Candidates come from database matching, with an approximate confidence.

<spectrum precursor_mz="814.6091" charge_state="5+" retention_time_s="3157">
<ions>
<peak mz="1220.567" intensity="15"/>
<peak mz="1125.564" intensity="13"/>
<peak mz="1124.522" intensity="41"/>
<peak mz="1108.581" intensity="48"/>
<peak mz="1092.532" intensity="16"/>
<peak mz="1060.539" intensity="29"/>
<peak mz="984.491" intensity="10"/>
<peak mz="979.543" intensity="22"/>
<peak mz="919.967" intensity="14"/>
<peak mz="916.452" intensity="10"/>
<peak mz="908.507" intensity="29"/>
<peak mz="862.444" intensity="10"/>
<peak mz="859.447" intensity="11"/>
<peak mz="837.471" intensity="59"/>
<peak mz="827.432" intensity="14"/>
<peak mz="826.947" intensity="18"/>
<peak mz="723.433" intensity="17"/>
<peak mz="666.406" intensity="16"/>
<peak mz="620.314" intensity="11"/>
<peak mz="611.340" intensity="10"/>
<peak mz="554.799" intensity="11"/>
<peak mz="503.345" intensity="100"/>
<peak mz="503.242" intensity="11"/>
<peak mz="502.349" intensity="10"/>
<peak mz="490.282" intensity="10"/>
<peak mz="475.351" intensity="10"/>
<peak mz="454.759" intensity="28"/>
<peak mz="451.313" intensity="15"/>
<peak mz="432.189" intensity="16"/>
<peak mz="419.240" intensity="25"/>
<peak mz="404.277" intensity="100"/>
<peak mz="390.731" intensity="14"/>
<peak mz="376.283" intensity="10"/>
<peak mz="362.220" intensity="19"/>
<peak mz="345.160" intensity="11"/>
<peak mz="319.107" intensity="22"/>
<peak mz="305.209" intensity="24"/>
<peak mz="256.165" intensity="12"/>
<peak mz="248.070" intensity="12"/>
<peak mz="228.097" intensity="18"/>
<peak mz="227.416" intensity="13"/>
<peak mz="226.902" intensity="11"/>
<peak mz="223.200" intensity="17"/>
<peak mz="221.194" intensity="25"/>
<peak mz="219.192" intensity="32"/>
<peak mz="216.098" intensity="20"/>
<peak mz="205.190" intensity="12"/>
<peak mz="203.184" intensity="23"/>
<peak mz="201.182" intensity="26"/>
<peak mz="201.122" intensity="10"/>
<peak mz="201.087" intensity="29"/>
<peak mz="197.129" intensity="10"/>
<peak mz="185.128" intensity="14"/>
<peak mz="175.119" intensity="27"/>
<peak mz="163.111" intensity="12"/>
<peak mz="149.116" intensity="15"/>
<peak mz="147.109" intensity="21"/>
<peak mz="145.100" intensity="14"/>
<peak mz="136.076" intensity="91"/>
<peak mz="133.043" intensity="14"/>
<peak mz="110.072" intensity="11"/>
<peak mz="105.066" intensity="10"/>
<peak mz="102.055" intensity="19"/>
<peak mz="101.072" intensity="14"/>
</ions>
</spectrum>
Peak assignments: 175.119 [y1 +R], 1124.522 [y9], 916.452 [y12 2+ +DK[iTRAQ8plex]C[Carbamidomethyl]], 404.277 [b1 +[iTRAQ8plex]-V], 503.345 [b2 +V], 666.406 [b3 +Y], 723.433 [b4 +G], 837.471 [b6 +GG], 908.507 [b7 +A], 979.543 [b8 +A], 1108.581 [b9 +E], 620.314 [y5-CH4SO], 1060.539 [y9-CH4SO], 1220.567 [y10-CH4SO], 376.283 [a1], 475.351 [a2], 185.128 [int AL], 201.087 [int AE], 201.122 [int IS], 216.098 [int SQ], 248.070 [int SC[Carbamidomethyl]], 256.165 [int ALA], 319.107 [int SC[Carbamidomethyl]A], 432.189 [int ISC[Carbamidomethyl]A], 102.055 [immonium E], 133.043 [immonium C(cam)], 136.076 [immonium Y], 305.209 [cleaved tag]
Possible sequences: {"[iTRAQ8plex]-VVYGGGAAEISC[Carbamidomethyl]ALAVSQEADK[iTRAQ8plex]C[Carbamidomethyl]PTLEQYAM[Oxidation]R": 0.90}
Modifications: an iTRAQ 8-plex tag on the N-terminus, carbamidomethylation on C12, an iTRAQ 8-plex tag on K22, carbamidomethylation on C23 and oxidation on M31 | Calculated mass: 4068.0216 Da | Precursor mass error: -3.1 ppm | Explained intensity: 60% | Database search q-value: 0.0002 | Protein match: T-complex protein 1 subunit epsilon (CCT5, A0A452F3U3) | Residues: 418-449 | Species: Capra hircus | Measured neutral mass: 4068.009 Da | Order taken from the database: I10-A20, D21-C23, P24-M31

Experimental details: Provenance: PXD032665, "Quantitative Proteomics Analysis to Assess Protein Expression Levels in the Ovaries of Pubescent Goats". The sample is from Capra hircus. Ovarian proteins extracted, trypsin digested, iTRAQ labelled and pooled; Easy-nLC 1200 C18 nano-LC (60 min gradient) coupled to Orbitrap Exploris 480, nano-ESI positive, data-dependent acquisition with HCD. Sample conditions: strain: Anhui white goat; material: ovary; itraq mix: prepubertal and pubertal ovaries. Enzyme used for proteolysis: trypsin.